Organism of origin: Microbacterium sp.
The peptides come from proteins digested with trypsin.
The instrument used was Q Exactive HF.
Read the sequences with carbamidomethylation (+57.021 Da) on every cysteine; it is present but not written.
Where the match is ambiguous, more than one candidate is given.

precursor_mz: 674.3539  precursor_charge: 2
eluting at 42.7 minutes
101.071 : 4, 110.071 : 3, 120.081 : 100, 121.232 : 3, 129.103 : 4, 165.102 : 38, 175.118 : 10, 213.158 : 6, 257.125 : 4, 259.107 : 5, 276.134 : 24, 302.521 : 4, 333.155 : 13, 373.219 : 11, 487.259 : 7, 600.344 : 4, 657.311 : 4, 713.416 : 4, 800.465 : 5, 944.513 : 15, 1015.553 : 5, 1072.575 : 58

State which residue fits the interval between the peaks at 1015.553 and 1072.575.
The gap equals 57.022 and corresponds to glycine (G), which has a residue mass of 57.021.

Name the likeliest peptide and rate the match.
FQGAGSSLINPTR
Conf.: 99%

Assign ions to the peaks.
120.081: F immonium, 1072.575: y_11, 276.134: b_2, 944.513: y_9, 333.155: b_3, 373.219: y_3, 175.118: y_1, 487.259: y_4, 259.107: b_2-NH3, 1015.553: y_10, 800.465: y_7, 600.344: y_5, 257.125: internal-QGA, 101.071: Q immonium